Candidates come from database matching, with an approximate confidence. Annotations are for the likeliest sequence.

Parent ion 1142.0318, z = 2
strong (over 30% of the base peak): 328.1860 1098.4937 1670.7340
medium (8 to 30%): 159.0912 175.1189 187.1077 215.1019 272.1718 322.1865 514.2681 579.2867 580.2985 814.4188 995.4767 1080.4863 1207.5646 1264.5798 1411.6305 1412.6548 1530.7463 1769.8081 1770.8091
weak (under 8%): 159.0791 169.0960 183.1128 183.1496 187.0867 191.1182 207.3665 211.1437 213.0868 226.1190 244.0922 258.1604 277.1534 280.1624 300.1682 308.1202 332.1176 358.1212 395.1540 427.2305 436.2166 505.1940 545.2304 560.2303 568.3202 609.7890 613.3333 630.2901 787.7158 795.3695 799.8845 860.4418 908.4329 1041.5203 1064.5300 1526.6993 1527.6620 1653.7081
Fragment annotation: 175.1189 y1; 272.1718 y2; 579.2867 y5; 795.3695 y7; 908.4329 y8; 995.4767 y9; 1207.5646 y11; 1264.5798 y12; 1411.6305 y13; 1526.6993 y14; 1670.7340 y16; 1769.8081 y17; 215.1019 b2; 328.1860 b3; 514.2681 b4; 613.3333 b5; 1653.7081 y16-NH3; 187.1077 a2; 213.0868 int PD; 300.1682 int LW; 159.0912 immonium W; 1770.8091 y17 isotope
First choice: DVLWVGSDFGPDSLTDSGYPR (confidence 99%)
Error: -0.0 ppm; Intensity explained: 53%; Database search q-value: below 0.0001; Source protein: Prolyl endopeptidase (PTTT1_LOCUS8870, A0A8J9S1I5); Position in protein: 246-266; Taxon: Phaeodactylum tricornutum; Residues whose order the peaks leave open: D1-V2, G6-S7, P11-D12, T15-D16, S17-Y19

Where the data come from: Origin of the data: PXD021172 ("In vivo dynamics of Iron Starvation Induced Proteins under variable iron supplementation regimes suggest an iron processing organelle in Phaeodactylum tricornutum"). The sample comes from Phaeodactylum tricornutum. The sample: material: cells. Digestion was done with trypsin. The instrument in this experiment was Q Exactive Plus.